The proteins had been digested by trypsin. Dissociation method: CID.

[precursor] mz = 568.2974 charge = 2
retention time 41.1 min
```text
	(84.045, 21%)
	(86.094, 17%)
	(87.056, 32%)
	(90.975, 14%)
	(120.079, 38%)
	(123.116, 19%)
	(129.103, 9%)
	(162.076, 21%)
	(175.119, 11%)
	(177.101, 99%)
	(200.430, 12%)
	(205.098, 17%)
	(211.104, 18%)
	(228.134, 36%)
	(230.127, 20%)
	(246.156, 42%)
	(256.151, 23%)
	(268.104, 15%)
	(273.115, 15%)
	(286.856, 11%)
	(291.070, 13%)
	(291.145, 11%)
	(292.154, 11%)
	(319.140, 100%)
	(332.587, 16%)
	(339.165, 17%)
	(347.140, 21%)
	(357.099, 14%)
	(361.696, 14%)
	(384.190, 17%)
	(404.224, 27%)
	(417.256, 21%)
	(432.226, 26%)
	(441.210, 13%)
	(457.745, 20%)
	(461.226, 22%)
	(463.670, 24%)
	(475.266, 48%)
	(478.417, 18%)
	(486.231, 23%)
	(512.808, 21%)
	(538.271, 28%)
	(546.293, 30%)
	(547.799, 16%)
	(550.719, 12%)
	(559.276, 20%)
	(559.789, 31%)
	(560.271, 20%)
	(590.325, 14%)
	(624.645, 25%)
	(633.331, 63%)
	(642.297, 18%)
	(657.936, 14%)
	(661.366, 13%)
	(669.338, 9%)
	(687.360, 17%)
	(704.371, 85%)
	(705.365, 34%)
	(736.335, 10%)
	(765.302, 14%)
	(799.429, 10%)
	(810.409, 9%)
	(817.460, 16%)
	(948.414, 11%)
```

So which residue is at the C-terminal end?
Arginine, i.e. R.

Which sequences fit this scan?
GFNLASEK[Carbamyl]AR - probable

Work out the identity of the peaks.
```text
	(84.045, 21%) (E-H2O immonium)
	(86.094, 17%) (L/I immonium)
	(87.056, 32%) (N immonium)
	(90.975, 14%) (?)
	(120.079, 38%) (F immonium)
	(123.116, 19%) (?)
	(129.103, 9%) (?)
	(162.076, 21%) (?)
	(175.119, 11%) (y1)
	(177.101, 99%) (a2)
	(200.430, 12%) (?)
	(205.098, 17%) (b2)
	(211.104, 18%) (?)
	(228.134, 36%) (int. NL)
	(230.127, 20%) (?)
	(246.156, 42%) (y2)
	(256.151, 23%) (?)
	(268.104, 15%) (?)
	(273.115, 15%) (?)
	(286.856, 11%) (?)
	(291.070, 13%) (?)
	(291.145, 11%) (a3)
	(292.154, 11%) (?)
	(319.140, 100%) (b3)
	(332.587, 16%) (?)
	(339.165, 17%) (?)
	(347.140, 21%) (?)
	(357.099, 14%) (?)
	(361.696, 14%) (?)
	(384.190, 17%) (?)
	(404.224, 27%) (?)
	(417.256, 21%) (y3)
	(432.226, 26%) (b4)
	(441.210, 13%) (?)
	(457.745, 20%) (?)
	(461.226, 22%) (?)
	(463.670, 24%) (?)
	(475.266, 48%) (?)
	(478.417, 18%) (?)
	(486.231, 23%) (b5-NH3)
	(512.808, 21%) (?)
	(538.271, 28%) (?)
	(546.293, 30%) (y4)
	(547.799, 16%) (?)
	(550.719, 12%) (?)
	(559.276, 20%) (?)
	(559.789, 31%) (prec-NH3²⁺)
	(560.271, 20%) (?)
	(590.325, 14%) (?)
	(624.645, 25%) (?)
	(633.331, 63%) (y5)
	(642.297, 18%) (?)
	(657.936, 14%) (?)
	(661.366, 13%) (?)
	(669.338, 9%) (?)
	(687.360, 17%) (?)
	(704.371, 85%) (y6)
	(705.365, 34%) (?)
	(736.335, 10%) (?)
	(765.302, 14%) (?)
	(799.429, 10%) (?)
	(810.409, 9%) (?)
	(817.460, 16%) (y7)
	(948.414, 11%) (?)
```

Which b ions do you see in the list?
b2, b3 and b4.